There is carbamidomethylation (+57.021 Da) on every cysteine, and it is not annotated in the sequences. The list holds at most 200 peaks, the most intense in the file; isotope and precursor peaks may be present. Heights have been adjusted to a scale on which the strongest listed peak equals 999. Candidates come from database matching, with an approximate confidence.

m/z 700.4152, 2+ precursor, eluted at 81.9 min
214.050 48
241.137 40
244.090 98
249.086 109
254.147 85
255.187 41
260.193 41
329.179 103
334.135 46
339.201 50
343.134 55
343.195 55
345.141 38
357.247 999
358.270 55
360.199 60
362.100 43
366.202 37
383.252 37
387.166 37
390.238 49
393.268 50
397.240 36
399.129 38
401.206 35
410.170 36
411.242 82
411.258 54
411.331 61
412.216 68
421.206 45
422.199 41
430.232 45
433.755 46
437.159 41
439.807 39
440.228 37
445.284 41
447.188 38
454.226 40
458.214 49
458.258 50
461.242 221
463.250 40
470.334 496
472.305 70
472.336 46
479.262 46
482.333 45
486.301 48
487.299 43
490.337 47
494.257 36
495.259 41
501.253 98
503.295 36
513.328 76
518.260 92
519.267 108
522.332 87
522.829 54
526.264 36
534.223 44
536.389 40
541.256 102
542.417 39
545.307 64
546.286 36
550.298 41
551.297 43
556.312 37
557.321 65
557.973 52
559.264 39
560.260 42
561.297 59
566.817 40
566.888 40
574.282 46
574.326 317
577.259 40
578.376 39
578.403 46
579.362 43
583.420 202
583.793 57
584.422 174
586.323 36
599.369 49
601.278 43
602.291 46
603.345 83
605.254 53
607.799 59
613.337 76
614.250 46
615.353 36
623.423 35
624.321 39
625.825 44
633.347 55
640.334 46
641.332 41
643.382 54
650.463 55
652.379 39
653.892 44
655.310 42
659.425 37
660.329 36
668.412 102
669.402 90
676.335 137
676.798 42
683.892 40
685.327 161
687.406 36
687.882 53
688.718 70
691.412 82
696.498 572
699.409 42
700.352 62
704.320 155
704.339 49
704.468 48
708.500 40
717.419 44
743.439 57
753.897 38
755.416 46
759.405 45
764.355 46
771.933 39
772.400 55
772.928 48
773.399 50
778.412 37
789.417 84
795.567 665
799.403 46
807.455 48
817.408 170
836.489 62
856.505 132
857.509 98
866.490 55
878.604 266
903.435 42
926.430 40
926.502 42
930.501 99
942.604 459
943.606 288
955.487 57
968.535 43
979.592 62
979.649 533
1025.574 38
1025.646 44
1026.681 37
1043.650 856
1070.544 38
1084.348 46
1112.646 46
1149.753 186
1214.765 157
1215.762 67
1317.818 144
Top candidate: GEGITM[Oxidation]VLILPLK [0.99]
Mods: oxidation on M6
Elemental formula: C64H114N14O18S
Monoisotopic mass: 1398.8156 Da
Error: +0.2 ppm
Backbone bonds with an ion: 9 of 12
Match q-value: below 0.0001
Peak labels: b3 244.090, y2 260.193, y3 357.247, b5 458.214, internal-ITM[Oxidation]V 461.242, y4 470.334, y9-18^2 513.328, y9^2 522.332, y9^2 M+1 522.829, b6-64 541.256, a6 577.259, y5 583.420, b6 605.254, parent-64^2 668.412, a7 676.335, parent-18^2 691.412, y6 696.498, b7 704.320, a8 789.417, y7 795.567, b8-18 799.403, b8 817.408, b9-64 866.490, y8-64 878.604, b9 930.501, y8 942.604, y8 M+1 943.606, y9-64 979.649, b10-18 1025.574, y9-18 1025.646, y9 1043.650, y11-64 1149.753

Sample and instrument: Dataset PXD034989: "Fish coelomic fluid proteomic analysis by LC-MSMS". Proteins were cut into peptides with trypsin. Tandem mass spectra were obtained on timsTOF Pro.